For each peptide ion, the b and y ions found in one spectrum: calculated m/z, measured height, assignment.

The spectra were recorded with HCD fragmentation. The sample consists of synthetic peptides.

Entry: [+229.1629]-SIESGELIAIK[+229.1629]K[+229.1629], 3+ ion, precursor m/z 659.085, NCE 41
mz:317.202 int:689 = b1; mz:367.270 int:90 = y2²⁺; mz:376.276 int:689 = y1; mz:423.812 int:170 = y3²⁺; mz:430.286 int:330 = b2;
mz:459.331 int:360 = y4²⁺; mz:515.873 int:170 = y5²⁺; mz:559.329 int:500 = b3; mz:572.415 int:160 = y6²⁺; mz:636.936 int:20 = y7²⁺;
mz:646.361 int:200 = b4; mz:665.447 int:70 = y8²⁺; mz:703.382 int:300 = b5; mz:708.963 int:160 = y9²⁺; mz:733.534 int:400 = y2;
mz:773.484 int:130 = y10²⁺; mz:800.490 int:100 = b11²⁺; mz:830.026 int:60 = y11²⁺; mz:832.425 int:999 = b6; mz:846.618 int:230 = y3;
mz:917.655 int:460 = y4; mz:945.509 int:549 = b7; mz:1030.739 int:140 = y5; mz:1058.593 int:250 = b8; mz:1129.630 int:240 = b9;
mz:1143.823 int:60 = y6; mz:1242.714 int:90 = b10; mz:1272.865 int:20 = y7; mz:1329.887 int:30 = y8; mz:1416.919 int:40 = y9;
mz:1545.962 int:20 = y10

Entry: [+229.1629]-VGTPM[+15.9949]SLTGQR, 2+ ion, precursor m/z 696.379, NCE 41
mz:175.119 int:789 = y1; mz:303.178 int:80 = y2; mz:329.239 int:629 = b1; mz:360.199 int:350 = y3; mz:386.260 int:539 = b2;
mz:461.247 int:130 = y4; mz:487.308 int:999 = b3; mz:574.331 int:410 = y5; mz:661.363 int:320 = y6; mz:731.396 int:40 = b5;
mz:818.428 int:80 = b6; mz:905.451 int:30 = y8; mz:931.512 int:20 = b7; mz:1063.520 int:30 = y10

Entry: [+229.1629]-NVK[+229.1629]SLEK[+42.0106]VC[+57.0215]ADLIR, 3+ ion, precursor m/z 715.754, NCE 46
mz:175.119 int:989 = y1; mz:288.203 int:120 = y2; mz:344.213 int:589 = b1; mz:400.773 int:160 = b3²⁺; mz:401.287 int:999 = y3;
mz:443.282 int:230 = b2; mz:444.289 int:260 = b4²⁺; mz:500.831 int:150 = b5²⁺; mz:516.314 int:80 = y4; mz:565.353 int:400 = b6²⁺;
mz:587.351 int:100 = y5; mz:650.405 int:450 = b7²⁺; mz:699.940 int:90 = b8²⁺; mz:747.382 int:120 = y6; mz:779.955 int:30 = b9²⁺;
mz:800.539 int:50 = b3; mz:846.450 int:100 = y7; mz:872.987 int:70 = b11²⁺; mz:887.571 int:30 = b4; mz:901.524 int:30 = y13²⁺;
mz:1016.556 int:100 = y8; mz:1129.698 int:50 = b6; mz:1145.598 int:60 = y9; mz:1258.682 int:40 = y10; mz:1299.804 int:20 = b7;
mz:1345.714 int:50 = y11

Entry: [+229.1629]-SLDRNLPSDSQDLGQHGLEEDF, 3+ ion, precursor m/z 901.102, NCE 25
mz:166.086 int:70 = y1; mz:464.774 int:140 = b6²⁺; mz:545.313 int:123 = b3; mz:614.330 int:929 = b9²⁺; mz:657.846 int:70 = b10²⁺;
mz:709.304 int:105 = y6; mz:779.389 int:999 = b12²⁺; mz:835.931 int:281 = b13²⁺; mz:864.442 int:193 = b14²⁺; mz:928.471 int:824 = b15²⁺;
mz:997.000 int:456 = b16²⁺; mz:1025.511 int:88 = b17²⁺; mz:1031.443 int:105 = y9; mz:1082.053 int:105 = b18²⁺; mz:1144.527 int:263 = y10;
mz:1474.645 int:140 = y13

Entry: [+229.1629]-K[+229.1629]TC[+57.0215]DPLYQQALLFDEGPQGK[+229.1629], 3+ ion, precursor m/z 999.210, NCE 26
mz:329.708 int:54 = y4²⁺; mz:376.276 int:54 = y1; mz:433.297 int:135 = y2; mz:482.270 int:486 = b4²⁺; mz:553.788 int:54 = y8²⁺;
mz:587.339 int:81 = b6²⁺; mz:610.330 int:54 = y9²⁺; mz:658.409 int:351 = y4; mz:666.872 int:54 = y10²⁺; mz:668.870 int:135 = b7²⁺;
mz:715.430 int:513 = y5; mz:732.900 int:216 = b8²⁺; mz:796.929 int:432 = b9²⁺; mz:832.448 int:891 = b10²⁺; mz:844.473 int:243 = y6;
mz:888.990 int:999 = b11²⁺; mz:945.532 int:756 = b12²⁺; mz:959.500 int:378 = y7; mz:963.533 int:162 = b4; mz:1019.066 int:243 = b13²⁺;
mz:1076.579 int:216 = b14²⁺; mz:1106.568 int:459 = y8; mz:1141.101 int:189 = b15²⁺; mz:1169.611 int:135 = b16²⁺; mz:1173.670 int:54 = b6;
mz:1219.652 int:189 = y9; mz:1282.167 int:27 = b18²⁺; mz:1332.736 int:81 = y10; mz:1336.734 int:27 = b7; mz:1403.773 int:54 = y11

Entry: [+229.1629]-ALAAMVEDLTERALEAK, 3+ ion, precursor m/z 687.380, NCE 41
mz:147.113 int:220 = y1; mz:218.150 int:200 = y2; mz:301.207 int:170 = b1; mz:414.291 int:230 = b2; mz:485.328 int:430 = b3;
mz:556.366 int:999 = b4; mz:687.406 int:659 = b5; mz:765.413 int:70 = b12²⁺; mz:786.474 int:80 = b6; mz:800.932 int:70 = b13²⁺;
mz:857.474 int:50 = b14²⁺; mz:917.505 int:100 = y8; mz:921.995 int:100 = b15²⁺; mz:1030.544 int:170 = b8; mz:1145.616 int:70 = y10;
mz:1274.659 int:110 = y11; mz:1373.718 int:60 = b11

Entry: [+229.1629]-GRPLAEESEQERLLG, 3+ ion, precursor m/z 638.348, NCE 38
mz:189.123 int:230 = y2; mz:222.150 int:300 = b2²⁺; mz:287.192 int:60 = b1; mz:327.218 int:100 = b4²⁺; mz:362.737 int:70 = b5²⁺;
mz:427.258 int:509 = b6²⁺; mz:443.293 int:110 = b2; mz:458.309 int:320 = y4; mz:491.780 int:500 = b7²⁺; mz:535.296 int:350 = b8²⁺;
mz:587.351 int:160 = y5; mz:599.817 int:999 = b9²⁺; mz:663.846 int:739 = b10²⁺; mz:715.410 int:460 = y6; mz:728.367 int:559 = b11²⁺;
mz:806.418 int:50 = b12²⁺; mz:844.452 int:170 = y7; mz:931.484 int:509 = y8; mz:1060.527 int:330 = y9; mz:1189.570 int:180 = y10;
mz:1198.627 int:80 = b9; mz:1260.607 int:130 = y11

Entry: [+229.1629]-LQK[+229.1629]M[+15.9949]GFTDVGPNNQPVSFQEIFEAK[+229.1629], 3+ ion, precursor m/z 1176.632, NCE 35
mz:343.254 int:200 = b1; mz:376.276 int:759 = y1; mz:447.313 int:729 = y2; mz:471.313 int:90 = b2; mz:576.355 int:549 = y3;
mz:640.875 int:80 = b7²⁺; mz:698.389 int:839 = b8²⁺; mz:723.424 int:999 = y4; mz:747.923 int:210 = b9²⁺; mz:762.419 int:100 = y11²⁺;
mz:776.434 int:330 = b10²⁺; mz:828.571 int:170 = b3; mz:836.508 int:509 = y5; mz:881.982 int:170 = b12²⁺; mz:939.003 int:300 = b13²⁺;
mz:965.551 int:509 = y6; mz:1003.032 int:490 = b14²⁺; mz:1093.609 int:470 = y7; mz:1144.609 int:250 = b17²⁺; mz:1240.677 int:450 = y8;
mz:1327.710 int:599 = y9; mz:1395.771 int:300 = b8; mz:1426.778 int:150 = y10; mz:1494.839 int:160 = b9; mz:1523.831 int:869 = y11;
mz:1551.860 int:140 = b10

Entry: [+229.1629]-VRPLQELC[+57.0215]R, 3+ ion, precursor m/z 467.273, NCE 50
mz:175.119 int:999 = y1; mz:243.174 int:41 = b2²⁺; mz:329.239 int:550 = b1; mz:335.150 int:184 = y2; mz:348.242 int:82 = b4²⁺;
mz:412.271 int:143 = b5²⁺; mz:448.234 int:184 = y3; mz:476.793 int:41 = b6²⁺; mz:485.340 int:31 = b2; mz:577.276 int:133 = y4;
mz:695.477 int:31 = b4; mz:705.335 int:61 = y5; mz:818.419 int:71 = y6; mz:915.472 int:112 = y7

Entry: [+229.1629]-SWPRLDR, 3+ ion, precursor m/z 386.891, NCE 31
mz:175.119 int:999 = y1; mz:202.119 int:21 = y3²⁺; mz:290.146 int:159 = y2; mz:317.202 int:425 = b1; mz:328.696 int:181 = y5²⁺;
mz:378.721 int:298 = b4²⁺; mz:403.230 int:478 = y3; mz:421.735 int:138 = y6²⁺; mz:435.263 int:53 = b5²⁺; mz:492.777 int:733 = b6²⁺;
mz:503.282 int:903 = b2; mz:559.331 int:11 = y4; mz:656.384 int:21 = y5

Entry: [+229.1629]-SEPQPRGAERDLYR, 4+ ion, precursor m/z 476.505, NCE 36
mz:175.119 int:160 = y1; mz:317.202 int:120 = b1; mz:338.182 int:90 = y2; mz:361.701 int:120 = y5²⁺; mz:411.555 int:60 = y10³⁺;
mz:426.222 int:20 = y6²⁺; mz:446.245 int:799 = b2; mz:446.576 int:50 = b10³⁺; mz:451.266 int:180 = y3; mz:461.741 int:40 = y7²⁺;
mz:462.759 int:20 = b6²⁺; mz:484.918 int:240 = b11³⁺; mz:486.592 int:999 = y12³⁺; mz:490.251 int:110 = y8²⁺; mz:491.269 int:20 = b7²⁺;
mz:522.613 int:20 = b12³⁺; mz:526.788 int:30 = b8²⁺; mz:543.298 int:60 = b3; mz:566.293 int:110 = y4; mz:568.302 int:30 = y9²⁺;
mz:576.967 int:90 = b13³⁺; mz:591.309 int:120 = b9²⁺; mz:616.828 int:30 = y10²⁺; mz:671.356 int:60 = b4; mz:729.384 int:20 = y12²⁺

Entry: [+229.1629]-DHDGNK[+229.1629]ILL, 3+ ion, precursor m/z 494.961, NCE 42
mz:132.102 int:30 = y1; mz:241.632 int:559 = b2²⁺; mz:245.186 int:50 = y2; mz:299.145 int:829 = b3²⁺; mz:327.656 int:739 = b4²⁺;
mz:345.197 int:380 = b1; mz:384.677 int:999 = b5²⁺; mz:482.256 int:320 = b2; mz:563.306 int:320 = b6²⁺; mz:597.283 int:140 = b3;
mz:619.848 int:30 = b7²⁺; mz:654.304 int:90 = b4; mz:715.528 int:10 = y4; mz:768.347 int:70 = b5; mz:829.571 int:10 = y5